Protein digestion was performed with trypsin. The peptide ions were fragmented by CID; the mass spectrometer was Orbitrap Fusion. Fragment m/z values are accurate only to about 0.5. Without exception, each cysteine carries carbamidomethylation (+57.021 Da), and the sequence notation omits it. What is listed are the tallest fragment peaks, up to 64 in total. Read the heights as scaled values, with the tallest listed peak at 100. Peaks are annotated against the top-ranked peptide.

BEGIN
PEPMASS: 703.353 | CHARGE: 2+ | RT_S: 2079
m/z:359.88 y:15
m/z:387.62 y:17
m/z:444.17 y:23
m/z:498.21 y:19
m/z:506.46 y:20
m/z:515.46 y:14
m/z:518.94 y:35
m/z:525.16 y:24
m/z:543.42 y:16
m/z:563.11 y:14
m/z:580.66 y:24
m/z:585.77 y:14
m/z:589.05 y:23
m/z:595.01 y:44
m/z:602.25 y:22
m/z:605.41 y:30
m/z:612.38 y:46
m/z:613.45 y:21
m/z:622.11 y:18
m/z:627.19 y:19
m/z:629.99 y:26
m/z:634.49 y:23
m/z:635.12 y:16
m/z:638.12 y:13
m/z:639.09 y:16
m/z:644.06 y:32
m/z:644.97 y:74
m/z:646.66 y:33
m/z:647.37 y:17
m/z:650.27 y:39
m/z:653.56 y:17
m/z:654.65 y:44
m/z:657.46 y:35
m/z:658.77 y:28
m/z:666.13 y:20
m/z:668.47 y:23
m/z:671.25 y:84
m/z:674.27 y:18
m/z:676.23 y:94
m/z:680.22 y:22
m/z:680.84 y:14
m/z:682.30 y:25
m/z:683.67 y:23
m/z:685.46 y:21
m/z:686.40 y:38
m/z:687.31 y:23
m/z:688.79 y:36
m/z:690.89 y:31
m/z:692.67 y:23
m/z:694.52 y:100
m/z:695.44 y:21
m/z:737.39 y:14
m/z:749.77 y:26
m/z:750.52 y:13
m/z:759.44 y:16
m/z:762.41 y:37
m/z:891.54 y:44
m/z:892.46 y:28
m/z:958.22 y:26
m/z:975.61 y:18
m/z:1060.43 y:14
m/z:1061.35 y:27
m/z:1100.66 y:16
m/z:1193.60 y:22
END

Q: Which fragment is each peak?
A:
506.46 y4
634.49 y5 +Q
762.41 y6 +Q
891.54 y7 +E
515.46 b5
1100.66 b10
498.21 b5-NH3
627.19 b6-NH3
694.52 prec-H2O²⁺
892.46 y7 iso1

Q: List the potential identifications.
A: VNSDVEQQTVMR
Posterior probability: 95%

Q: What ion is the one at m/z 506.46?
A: What appears at m/z 506.46 is y4, namely the last 4 residues (TVMR), charge 1+.

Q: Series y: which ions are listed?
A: y4, y5, y6 and y7.

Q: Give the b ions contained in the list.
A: b5 and b10.

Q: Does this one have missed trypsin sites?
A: No site was missed.